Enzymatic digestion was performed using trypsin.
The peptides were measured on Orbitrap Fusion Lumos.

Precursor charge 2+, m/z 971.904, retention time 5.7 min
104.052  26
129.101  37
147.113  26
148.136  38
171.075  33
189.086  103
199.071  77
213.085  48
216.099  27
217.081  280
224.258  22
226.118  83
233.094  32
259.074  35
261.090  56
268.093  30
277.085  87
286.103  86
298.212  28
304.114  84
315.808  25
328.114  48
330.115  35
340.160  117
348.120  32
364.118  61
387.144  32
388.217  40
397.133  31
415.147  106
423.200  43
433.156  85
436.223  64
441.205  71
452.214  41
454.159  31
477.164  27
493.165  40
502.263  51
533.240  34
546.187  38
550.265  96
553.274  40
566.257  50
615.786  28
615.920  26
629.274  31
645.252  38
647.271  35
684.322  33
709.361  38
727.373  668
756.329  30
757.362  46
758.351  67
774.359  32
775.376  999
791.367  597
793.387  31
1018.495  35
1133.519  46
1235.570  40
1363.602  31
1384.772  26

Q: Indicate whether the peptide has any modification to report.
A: Yes. Mods: oxidation on M5.

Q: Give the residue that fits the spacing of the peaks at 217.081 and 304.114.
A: A gap of 87.033 fits serine (S), residue mass 87.032.

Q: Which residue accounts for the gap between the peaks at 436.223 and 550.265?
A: The match is asparagine (N): gap 114.042, residue mass 114.043.

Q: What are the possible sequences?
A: SESEM(ox)ETDSGVPQNTGMK
Assignment confidence: almost certain

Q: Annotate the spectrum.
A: immonium M = 104.052; y1-H2O = 129.101; y1 = 147.113; a2 = 189.086; b2-H2O = 199.071; int(NT) = 216.099; b2 = 217.081; int(PQ) = 226.118; int(EM(ox)-H2O) = 259.074; int(EM(ox)) = 277.085; b3-H2O = 286.103; b3 = 304.114; int(PQN) = 340.160; int(SEM(ox)) = 364.118; b4-H2O = 415.147; b4 = 433.156; y4 = 436.223; int(PQNT) = 441.205; y5-NH3 = 533.240; y5 = 550.265; int(PQNTGM) = 629.274; y7-H2O = 757.362; y7-NH3 = 758.351; y7 = 775.376; y10 = 1018.495; y11 = 1133.519; y13 = 1363.602

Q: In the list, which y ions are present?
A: y1, y4, y5, y7, y10, y11 and y13.

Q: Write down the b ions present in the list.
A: b2, b3 and b4.

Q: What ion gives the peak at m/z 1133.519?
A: m/z 1133.519 represents y11, namely the last 11 residues (DSGVPQNTGMK), charge 1+.

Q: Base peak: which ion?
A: The signal at m/z 775.376 is annotated y7: the last 7 residues (PQNTGMK), charge 1+.